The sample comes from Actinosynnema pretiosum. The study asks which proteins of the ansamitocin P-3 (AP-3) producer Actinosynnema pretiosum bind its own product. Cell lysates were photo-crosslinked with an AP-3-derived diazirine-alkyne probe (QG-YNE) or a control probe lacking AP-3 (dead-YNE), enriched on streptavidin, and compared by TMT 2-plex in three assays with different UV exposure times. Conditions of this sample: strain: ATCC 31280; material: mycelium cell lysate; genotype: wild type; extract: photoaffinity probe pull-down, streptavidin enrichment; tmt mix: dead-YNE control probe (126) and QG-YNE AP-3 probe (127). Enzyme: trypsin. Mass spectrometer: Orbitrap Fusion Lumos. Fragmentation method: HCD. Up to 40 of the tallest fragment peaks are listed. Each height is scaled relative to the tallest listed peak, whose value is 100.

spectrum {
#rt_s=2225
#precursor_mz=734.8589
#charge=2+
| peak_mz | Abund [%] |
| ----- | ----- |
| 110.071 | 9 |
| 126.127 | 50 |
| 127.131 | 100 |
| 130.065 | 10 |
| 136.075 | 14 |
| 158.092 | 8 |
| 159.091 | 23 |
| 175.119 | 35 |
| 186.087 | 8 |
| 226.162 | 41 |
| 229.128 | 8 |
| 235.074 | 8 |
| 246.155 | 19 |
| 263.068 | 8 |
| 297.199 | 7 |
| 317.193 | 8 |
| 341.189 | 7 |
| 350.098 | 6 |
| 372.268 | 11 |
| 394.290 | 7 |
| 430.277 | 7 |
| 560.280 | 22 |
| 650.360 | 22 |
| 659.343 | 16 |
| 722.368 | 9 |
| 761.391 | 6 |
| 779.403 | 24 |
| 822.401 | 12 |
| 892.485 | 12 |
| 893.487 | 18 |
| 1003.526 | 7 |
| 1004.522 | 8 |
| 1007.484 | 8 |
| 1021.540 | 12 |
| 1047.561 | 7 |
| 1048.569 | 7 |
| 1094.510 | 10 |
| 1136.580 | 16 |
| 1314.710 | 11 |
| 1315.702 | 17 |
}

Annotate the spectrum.
ion	m/z
imm(Y)	136.075
y1-NH3	158.092
y1	175.119
y2-NH3	229.128
y2	246.155
y3	317.193
int. SM(+15.99)D	350.098
y4	430.277
y6	650.360
y7-H2O	761.391
y7	779.403
y8	892.485
y9-NH3	1003.526
y9-NH3 isotope	1004.522

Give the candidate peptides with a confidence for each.
VSM(+15.99)DQIEGYLAAR - firm, 99%

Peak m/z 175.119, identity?
The peak at m/z 175.119 is assigned to y1, which represents the last residue (R), charge 1+.

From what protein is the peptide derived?
Glycine--tRNA ligase (glyQS, A0AA45R6P8), residues 445 to 457.

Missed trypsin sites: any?
Missed cleavages: none.